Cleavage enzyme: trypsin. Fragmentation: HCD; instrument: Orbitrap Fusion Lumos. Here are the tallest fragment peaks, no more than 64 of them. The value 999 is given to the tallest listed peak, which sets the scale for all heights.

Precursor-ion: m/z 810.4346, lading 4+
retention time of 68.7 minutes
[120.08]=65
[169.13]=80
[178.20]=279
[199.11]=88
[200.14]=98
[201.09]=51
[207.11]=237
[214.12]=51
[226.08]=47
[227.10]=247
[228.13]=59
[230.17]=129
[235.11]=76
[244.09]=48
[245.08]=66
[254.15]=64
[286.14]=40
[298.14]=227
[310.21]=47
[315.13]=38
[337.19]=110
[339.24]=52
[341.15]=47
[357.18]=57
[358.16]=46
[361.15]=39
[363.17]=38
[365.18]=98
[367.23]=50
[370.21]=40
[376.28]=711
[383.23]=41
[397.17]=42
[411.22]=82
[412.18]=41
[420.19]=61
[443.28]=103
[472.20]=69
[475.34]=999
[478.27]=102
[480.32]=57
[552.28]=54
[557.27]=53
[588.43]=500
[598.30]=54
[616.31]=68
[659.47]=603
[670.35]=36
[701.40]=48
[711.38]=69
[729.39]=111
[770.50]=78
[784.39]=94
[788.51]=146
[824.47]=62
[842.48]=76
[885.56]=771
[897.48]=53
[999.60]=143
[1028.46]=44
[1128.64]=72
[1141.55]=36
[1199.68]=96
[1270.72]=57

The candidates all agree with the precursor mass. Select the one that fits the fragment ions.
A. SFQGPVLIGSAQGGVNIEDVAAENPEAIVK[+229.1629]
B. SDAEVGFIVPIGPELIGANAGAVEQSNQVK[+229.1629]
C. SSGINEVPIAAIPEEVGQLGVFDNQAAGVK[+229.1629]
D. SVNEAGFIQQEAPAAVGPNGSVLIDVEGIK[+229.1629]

A; SFQGPVLIGSAQGGVNIEDVAAENPEAIVK[+229.1629].

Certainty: almost certain, 99%
Assigned peaks: y2 = 475.34, y6 = 885.56, y1 = 376.28, y4 = 659.47, y3 = 588.43, int(PE) = 227.10, a2 = 207.11, int(PEA) = 298.14, y5 = 788.51, y7 = 999.60, intact tag = 230.17, b7 = 729.39, y6++ = 443.28, int(NI-CO) = 200.14, y9 = 1199.68, int(PE-CO) = 199.11, int(PEAI) = 411.22, y5-H2O = 770.50, b2 = 235.11, b8 = 842.48, y8 = 1128.64, int(NIED) = 472.20, b7-H2O = 711.38, b6 = 616.31, int(ED) = 245.08, imm(F) = 120.08, int(GPV) = 254.15, b8-H2O = 824.47, b4 = 420.19, int(NI) = 228.13, int(NIE) = 357.18, y10 = 1270.72, int(PVLIG) = 480.32, b6-H2O = 598.30, int(VN) = 214.12, int(AE) = 201.09, int(GPVL) = 367.23, int(EN) = 244.09, a7 = 701.40, int(ENP) = 341.15, int(EN-H2O) = 226.08, int(PVL) = 310.21, int(IED) = 358.16, int(AENP) = 412.18, int(DVA) = 286.14, int(AEN) = 315.13, b3 = 363.17